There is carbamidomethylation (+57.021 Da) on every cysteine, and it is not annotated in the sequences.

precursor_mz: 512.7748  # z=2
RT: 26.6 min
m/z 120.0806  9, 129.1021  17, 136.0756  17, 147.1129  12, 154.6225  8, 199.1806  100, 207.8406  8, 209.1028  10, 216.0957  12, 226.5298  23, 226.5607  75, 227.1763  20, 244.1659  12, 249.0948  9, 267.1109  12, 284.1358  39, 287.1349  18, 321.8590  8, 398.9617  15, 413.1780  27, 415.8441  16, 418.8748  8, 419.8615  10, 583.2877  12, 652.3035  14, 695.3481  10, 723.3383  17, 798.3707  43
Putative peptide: LITNAVEHAG, 0.90
Calculated monoisotopic mass: 1023.5349 Da | Precursor mass error: +0.1 ppm | Matched intensity: 48% | Cleavages seen: 4 of 9 | Neutral mass: 1023.535 Da | Residues the ladder does not order: T3-N4, A5-V6, H8-G10
Explained peaks:
y3 +HAG: 284.1358
y4 +E: 413.1780
y6 +AV: 583.2877
y8 +TN: 798.3707
b2 +LI: 227.1763
a2: 199.1806
internal-HA: 209.1028
internal-EH: 267.1109
internal-TNA: 287.1349

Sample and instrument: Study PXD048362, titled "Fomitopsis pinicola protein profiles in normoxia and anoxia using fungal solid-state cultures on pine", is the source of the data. This sample is of Fomitopsis pinicola origin. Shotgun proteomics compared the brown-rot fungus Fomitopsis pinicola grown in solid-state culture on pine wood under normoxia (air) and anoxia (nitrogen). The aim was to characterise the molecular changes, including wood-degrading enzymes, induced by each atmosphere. Protein cleavage by trypsin. The peptides were measured on Orbitrap Exploris 480.